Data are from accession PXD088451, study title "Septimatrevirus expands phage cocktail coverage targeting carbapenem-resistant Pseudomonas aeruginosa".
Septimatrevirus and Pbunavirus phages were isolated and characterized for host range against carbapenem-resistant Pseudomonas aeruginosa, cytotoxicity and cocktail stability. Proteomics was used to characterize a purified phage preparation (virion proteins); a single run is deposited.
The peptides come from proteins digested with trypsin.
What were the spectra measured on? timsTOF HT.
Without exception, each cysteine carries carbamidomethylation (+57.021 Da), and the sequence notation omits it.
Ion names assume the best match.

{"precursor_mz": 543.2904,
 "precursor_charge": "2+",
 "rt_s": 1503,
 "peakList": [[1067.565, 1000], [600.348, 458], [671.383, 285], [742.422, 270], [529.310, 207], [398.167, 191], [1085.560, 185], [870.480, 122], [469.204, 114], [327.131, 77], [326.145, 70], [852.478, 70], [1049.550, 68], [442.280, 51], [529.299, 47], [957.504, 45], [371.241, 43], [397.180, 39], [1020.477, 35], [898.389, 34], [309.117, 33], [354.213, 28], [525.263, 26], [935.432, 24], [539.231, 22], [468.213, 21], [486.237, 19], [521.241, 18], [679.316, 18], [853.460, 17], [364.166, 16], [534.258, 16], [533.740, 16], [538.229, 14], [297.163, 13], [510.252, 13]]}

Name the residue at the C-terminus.
Arginine (R).

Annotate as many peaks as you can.
y3 371.241; y4 442.280; y5 529.310; y6 600.348; y7 671.383; y8 742.422; y9 870.480; y10 957.504; y3-17 354.213; y9-18 852.478; y9-17 853.460; b3-18 326.145; b3-17 327.131; b4-18 397.180; b4-17 398.167; b5-17 469.204

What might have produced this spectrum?
1. QSQAAASAPVR: 0.99

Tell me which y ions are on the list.
y3, y4, y5, y6, y7, y8, y9 and y10.

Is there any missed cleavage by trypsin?
Count: 0.

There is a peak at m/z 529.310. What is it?
The annotation at m/z 529.310 is y5, which stands for the last 5 residues (SAPVR), charge 1+.